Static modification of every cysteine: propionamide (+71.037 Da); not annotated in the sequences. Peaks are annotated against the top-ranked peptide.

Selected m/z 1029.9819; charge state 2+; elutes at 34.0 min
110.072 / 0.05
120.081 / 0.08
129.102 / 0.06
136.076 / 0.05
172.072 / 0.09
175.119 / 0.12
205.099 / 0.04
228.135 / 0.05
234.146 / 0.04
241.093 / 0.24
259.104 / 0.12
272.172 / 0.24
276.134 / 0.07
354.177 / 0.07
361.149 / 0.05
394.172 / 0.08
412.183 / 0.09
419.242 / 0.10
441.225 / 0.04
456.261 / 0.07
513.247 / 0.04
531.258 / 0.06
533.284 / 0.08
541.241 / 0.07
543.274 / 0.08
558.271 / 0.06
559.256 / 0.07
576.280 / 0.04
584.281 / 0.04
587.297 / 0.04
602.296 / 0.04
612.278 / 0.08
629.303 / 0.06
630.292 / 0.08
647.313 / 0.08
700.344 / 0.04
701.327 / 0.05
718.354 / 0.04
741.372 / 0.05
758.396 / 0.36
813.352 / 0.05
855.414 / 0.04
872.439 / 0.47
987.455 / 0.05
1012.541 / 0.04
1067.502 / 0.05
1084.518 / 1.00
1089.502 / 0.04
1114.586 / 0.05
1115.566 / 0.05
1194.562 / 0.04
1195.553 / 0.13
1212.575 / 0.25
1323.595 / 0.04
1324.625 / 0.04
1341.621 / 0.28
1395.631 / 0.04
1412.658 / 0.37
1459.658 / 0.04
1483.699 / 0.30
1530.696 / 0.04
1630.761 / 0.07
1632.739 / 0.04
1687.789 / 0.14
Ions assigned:
120.081	immonium F
172.072	b2
175.119	y1
205.099	internal GF
241.093	b3-H2O
259.104	b3
272.172	y2
276.134	internal GFA
354.177	b4-H2O
412.183	b5-NH3
419.242	y3
533.284	y4
558.271	b6-H2O
559.256	b6-NH3
576.280	b6
584.281	internal PQNFP
629.303	b7-H2O
630.292	b7-NH3
647.313	b7
700.344	b8-H2O
701.327	b8-NH3
718.354	b8
741.372	y6-NH3
758.396	y6
855.414	y7-NH3
872.439	y7
1084.518	y9
1194.562	y10-H2O
1195.553	y10-NH3
1212.575	y10
1341.621	y11
1395.631	y12-NH3
1412.658	y12
1483.699	y13
1630.761	y14
1687.789	y15
Sequence: NGSLGFAAEQPDNPQNFPR
Match confidence: probable
Also possible: none found
PTMs: none
Theoretical neutral mass: 2057.9555 Da
Explained intensity: 79%
Bond coverage: 15 of 18
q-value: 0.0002
Stretches of unproven order: N1-G2, P11-D12, P14-Q15

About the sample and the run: Protease: trypsin. Instrument | Q Exactive.